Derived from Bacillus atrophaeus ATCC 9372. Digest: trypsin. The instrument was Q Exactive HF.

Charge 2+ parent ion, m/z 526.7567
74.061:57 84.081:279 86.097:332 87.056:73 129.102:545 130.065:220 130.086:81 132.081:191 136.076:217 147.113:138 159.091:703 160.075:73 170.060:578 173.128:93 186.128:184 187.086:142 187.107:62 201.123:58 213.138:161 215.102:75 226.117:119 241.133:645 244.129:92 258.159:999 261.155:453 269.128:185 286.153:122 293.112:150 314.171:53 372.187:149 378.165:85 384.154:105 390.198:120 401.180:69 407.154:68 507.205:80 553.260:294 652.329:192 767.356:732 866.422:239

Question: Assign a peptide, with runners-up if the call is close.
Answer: WVDVYENK, 0.99

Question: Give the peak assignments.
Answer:
- immonium K-NH3, 84.081
- immonium N, 87.056
- y1-H2O, 129.102
- y1-NH3, 130.086
- immonium Y, 136.076
- y1, 147.113
- immonium W, 159.091
- internal VD-CO, 187.107
- internal VD, 215.102
- y2-NH3, 244.129
- a2, 258.159
- y2, 261.155
- b2, 286.153
- internal YE, 293.112
- internal VDV, 314.171
- y3-H2O, 372.187
- internal DVY, 378.165
- y3, 390.198
- b3, 401.180
- internal YEN, 407.154
- internal DVYE, 507.205
- y4, 553.260
- y5, 652.329
- y6, 767.356
- y7, 866.422

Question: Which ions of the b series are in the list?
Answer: b2 and b3.

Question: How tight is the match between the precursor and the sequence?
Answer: The mass error is +1.3 ppm, as the calculated m/z is 526.7560.

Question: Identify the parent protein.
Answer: Oligopeptidase F (BATR1942_03410, A0ABM5LV82), residues 415 to 422.

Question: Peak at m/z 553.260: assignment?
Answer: m/z 553.260: y4, the last 4 residues (YENK), charge 1+.